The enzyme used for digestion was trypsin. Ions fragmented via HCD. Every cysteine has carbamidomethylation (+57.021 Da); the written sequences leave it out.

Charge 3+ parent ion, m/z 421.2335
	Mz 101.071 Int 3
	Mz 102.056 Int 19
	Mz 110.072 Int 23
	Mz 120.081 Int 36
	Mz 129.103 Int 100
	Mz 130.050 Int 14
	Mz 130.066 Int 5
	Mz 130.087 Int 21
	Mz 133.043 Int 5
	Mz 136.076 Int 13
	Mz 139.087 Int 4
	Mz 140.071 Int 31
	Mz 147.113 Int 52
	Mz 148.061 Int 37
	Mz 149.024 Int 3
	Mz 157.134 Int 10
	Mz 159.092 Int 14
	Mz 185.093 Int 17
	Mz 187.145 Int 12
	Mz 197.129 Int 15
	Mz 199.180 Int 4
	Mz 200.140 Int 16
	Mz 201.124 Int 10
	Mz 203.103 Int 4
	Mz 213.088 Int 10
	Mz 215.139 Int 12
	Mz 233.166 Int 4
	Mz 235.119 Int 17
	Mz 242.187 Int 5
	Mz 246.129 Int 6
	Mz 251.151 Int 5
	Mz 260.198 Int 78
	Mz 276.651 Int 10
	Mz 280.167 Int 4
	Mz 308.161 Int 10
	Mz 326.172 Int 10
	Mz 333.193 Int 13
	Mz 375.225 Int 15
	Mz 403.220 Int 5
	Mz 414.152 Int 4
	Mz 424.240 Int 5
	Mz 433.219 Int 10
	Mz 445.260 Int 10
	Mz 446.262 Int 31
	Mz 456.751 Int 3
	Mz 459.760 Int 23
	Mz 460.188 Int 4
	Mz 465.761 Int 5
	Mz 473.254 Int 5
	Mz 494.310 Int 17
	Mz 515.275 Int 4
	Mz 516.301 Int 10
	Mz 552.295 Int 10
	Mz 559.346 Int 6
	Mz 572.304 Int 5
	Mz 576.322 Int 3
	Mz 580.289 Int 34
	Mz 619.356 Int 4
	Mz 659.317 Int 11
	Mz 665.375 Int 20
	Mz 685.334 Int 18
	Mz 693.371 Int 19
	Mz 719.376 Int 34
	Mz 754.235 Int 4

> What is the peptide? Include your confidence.
ETIAKCIADLK - near certain

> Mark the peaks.
102.056 (a1) | 129.103 (y1-H2O) | 130.087 (y1-NH3) | 133.043 (imm. C(cam)) | 147.113 (y1) | 203.103 (a2) | 213.088 (b2-H2O) | 242.187 (y2-H2O) | 260.198 (y2) | 326.172 (b3-H2O) | 375.225 (y3) | 424.240 (y7²⁺) | 446.262 (y4) | 459.760 (y8²⁺) | 460.188 (internal CIAD) | 473.254 (internal IAKC) | 516.301 (y9²⁺) | 559.346 (y5) | 685.334 (b6-H2O) | 719.376 (y6)